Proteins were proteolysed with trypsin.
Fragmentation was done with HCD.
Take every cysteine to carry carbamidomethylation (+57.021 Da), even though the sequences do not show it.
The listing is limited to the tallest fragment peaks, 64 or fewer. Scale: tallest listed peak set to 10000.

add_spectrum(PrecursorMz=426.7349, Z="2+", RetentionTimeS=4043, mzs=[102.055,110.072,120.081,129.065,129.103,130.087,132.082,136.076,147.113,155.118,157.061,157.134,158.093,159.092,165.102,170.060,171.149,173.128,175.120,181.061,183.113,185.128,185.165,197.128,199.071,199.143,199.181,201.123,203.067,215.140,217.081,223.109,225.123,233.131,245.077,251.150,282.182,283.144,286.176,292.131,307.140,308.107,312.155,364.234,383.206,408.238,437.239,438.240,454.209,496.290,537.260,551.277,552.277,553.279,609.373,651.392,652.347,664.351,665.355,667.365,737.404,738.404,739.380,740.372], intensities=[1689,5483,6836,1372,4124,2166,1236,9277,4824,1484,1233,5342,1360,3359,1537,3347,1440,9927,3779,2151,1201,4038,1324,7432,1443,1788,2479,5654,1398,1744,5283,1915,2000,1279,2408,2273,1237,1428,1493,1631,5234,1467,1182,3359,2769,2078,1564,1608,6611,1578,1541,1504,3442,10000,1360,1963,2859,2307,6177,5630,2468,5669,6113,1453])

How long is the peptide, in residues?
It contains 7 residues.

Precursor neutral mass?
The m/z less the proton mass (1.00728), all multiplied by 2, is 851.455 Da.

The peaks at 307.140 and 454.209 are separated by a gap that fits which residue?
It works out to 147.069, which fits phenylalanine (F) (residue mass 147.068).

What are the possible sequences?
#1 LSVVFCK (99%)

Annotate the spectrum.
y1 147.113, y2 307.140, y3 454.209, y4 553.279, y5 652.347, y6 739.380, b2 201.123, y1-H2O 129.103, y1-NH3 130.087, b2-H2O 183.113, b3-H2O 282.182, a2 173.128, int(SVV) 286.176, imm F 120.081

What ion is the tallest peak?
The peak at m/z 553.279 is the ion y4, which here means the last 4 residues (VFCK), charge 1+.